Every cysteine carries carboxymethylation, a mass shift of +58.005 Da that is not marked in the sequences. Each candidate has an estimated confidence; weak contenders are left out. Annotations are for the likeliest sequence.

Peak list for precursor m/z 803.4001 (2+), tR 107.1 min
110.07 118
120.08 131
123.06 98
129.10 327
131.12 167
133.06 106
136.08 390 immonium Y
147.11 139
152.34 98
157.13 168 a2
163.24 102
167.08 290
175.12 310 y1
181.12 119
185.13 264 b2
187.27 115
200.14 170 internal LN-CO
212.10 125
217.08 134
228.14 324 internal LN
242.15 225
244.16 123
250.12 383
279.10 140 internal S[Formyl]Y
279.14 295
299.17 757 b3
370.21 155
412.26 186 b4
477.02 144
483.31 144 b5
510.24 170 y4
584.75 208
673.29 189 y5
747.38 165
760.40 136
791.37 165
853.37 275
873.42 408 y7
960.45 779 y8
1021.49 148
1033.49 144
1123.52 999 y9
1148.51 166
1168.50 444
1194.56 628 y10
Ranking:
1) ALNLAYSSIYGS[Formyl]YR - 85%
Bond coverage: 9 of 13 | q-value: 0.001 | From protein: Cytoplasmic FMR1-interacting protein 1 (CYFIP1, Q7L576) | Position in protein: 893-906 | Precursor neutral mass: 1604.786 Da

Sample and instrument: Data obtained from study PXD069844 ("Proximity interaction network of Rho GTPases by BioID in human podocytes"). Material from Homo sapiens was analysed. Enzymatic digestion was performed using trypsin. What were the spectra measured on? Orbitrap Fusion.